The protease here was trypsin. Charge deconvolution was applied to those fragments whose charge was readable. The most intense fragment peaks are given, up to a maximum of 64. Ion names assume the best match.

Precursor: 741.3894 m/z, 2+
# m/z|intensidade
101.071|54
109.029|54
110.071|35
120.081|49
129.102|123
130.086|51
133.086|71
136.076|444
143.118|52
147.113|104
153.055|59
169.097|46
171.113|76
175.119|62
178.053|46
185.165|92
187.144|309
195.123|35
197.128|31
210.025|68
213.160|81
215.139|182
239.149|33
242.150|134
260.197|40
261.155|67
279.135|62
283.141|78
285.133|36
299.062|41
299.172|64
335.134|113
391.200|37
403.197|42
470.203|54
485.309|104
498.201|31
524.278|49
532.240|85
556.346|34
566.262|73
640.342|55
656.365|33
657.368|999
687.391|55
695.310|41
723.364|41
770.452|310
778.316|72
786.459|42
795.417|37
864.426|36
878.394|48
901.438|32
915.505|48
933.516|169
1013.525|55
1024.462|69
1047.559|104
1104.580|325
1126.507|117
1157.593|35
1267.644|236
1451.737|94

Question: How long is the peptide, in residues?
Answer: It contains 14 residues.

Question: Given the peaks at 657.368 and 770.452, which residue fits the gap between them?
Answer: The gap amounts to 113.084; the matching residue is leucine or isoleucine (L/I) at residue mass 113.084.

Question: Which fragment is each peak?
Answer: [(175.119, "y1"), (657.368, "y7"), (770.452, "y8"), (933.516, "y9"), (1047.559, "y10"), (524.278, "y10++"), (1104.580, "y11"), (1267.644, "y12"), (215.139, "b2"), (640.342, "y7-NH3"), (915.505, "y9-H2O"), (197.128, "b2-H2O"), (532.240, "b5-NH3"), (695.310, "b6-NH3"), (187.144, "a2"), (169.097, "internal PA"), (283.141, "internal PAGG"), (335.134, "internal YGN"), (391.200, "internal NYL"), (498.201, "internal YGNY"), (136.076, "immonium Y")]

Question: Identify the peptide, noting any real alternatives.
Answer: TLYGNYLPAGGSIR (prob. 0.99)

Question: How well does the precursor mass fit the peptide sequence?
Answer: The calculated value is m/z 741.3910, and the resulting error is -2.1 ppm.

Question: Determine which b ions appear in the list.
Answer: b2.

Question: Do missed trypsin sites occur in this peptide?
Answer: None present.

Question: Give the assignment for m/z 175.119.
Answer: The peak at m/z 175.119 is assigned to y1, which represents the last residue (R), charge 1+.